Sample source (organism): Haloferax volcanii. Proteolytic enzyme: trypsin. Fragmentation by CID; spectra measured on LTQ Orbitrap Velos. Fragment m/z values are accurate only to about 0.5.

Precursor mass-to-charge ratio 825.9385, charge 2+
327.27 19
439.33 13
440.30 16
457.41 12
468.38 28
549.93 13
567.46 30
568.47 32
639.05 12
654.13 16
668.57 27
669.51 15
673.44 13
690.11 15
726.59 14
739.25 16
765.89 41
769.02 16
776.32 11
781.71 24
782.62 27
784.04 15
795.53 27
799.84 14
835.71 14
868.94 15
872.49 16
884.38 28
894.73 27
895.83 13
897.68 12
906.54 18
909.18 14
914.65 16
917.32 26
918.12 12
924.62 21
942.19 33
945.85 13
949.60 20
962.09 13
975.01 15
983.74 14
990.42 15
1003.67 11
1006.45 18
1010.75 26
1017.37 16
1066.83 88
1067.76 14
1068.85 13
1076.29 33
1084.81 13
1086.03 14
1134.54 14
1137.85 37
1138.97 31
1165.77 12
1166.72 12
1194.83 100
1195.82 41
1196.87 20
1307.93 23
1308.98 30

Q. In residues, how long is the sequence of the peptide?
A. A total of 17 residues.

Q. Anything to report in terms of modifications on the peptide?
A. No.

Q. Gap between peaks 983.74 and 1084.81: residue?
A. It works out to 101.07, which fits threonine (T) (residue mass 101.05).

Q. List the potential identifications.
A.
#1 GNTAIGAGDLLTVYSAK - very strong

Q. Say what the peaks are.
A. 1194.83: y(12); 1066.83: y(10); 1195.82: y(12) M+1; 1137.85: y(11); 568.47: b(7)-NH3; 1138.97: y(11) M+1; 567.46: y(5) or b(7)-H2O; 468.38: y(4); 894.73: y(8); 668.57: y(6); 781.71: y(7); 1307.93: y(13); 327.27: b(4)-NH3; 440.30: b(5)-NH3; 669.51: y(6) M+1; 690.11: y(14)(2+); 983.74: b(11); 895.83: y(8) M+1; 1084.81: b(12); 439.33: b(5)-H2O; 1165.77: b(13)-H2O; 457.41: b(5)

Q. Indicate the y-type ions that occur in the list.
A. y4, y6, y7, y8, y10, y11, y12, y13 and y14.